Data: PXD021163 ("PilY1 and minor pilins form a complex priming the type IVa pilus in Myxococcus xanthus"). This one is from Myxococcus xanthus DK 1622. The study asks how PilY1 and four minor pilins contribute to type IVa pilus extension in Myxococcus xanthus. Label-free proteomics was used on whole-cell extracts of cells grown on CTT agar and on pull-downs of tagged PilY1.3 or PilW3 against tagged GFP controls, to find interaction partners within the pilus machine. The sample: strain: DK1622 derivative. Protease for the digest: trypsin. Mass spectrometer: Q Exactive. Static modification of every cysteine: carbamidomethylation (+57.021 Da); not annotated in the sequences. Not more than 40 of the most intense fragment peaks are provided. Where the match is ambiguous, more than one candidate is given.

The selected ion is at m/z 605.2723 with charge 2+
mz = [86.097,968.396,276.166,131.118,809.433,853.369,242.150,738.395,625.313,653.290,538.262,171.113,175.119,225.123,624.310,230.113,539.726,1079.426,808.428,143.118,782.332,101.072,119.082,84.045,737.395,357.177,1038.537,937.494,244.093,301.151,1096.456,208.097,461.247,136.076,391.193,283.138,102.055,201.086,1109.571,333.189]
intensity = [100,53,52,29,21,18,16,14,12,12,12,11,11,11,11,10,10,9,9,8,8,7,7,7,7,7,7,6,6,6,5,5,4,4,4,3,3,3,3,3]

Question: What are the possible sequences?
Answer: IQDAEDFDTR (0.99)

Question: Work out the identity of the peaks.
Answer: imm. E-H2O = 84.045 | imm. L/I = 86.097 | imm. Q = 101.072 | imm. E = 102.055 | y1 = 175.119 | int AE = 201.086 | b2-NH3 = 225.123 | b2 = 242.150 | int QD = 244.093 | y2 = 276.166 | b3 = 357.177 | y3 = 391.193 | y4 = 538.262 | y9-H2O++ = 539.726 | y5 = 653.290 | y6 = 782.332 | y7 = 853.369 | y8 = 968.396 | y9-NH3 = 1079.426 | y9 = 1096.456

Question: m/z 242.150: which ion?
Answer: m/z 242.150 is identified as b2, representing the first 2 residues (IQ), charge 1+.

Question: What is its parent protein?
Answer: Peptidase, S1C (Protease Do) subfamily (MXAN_4433, Q1D419), residues 311 to 320.

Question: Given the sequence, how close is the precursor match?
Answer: A theoretical m/z of 605.2727 puts the error at -0.7 ppm.

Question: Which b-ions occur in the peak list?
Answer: b2 and b3.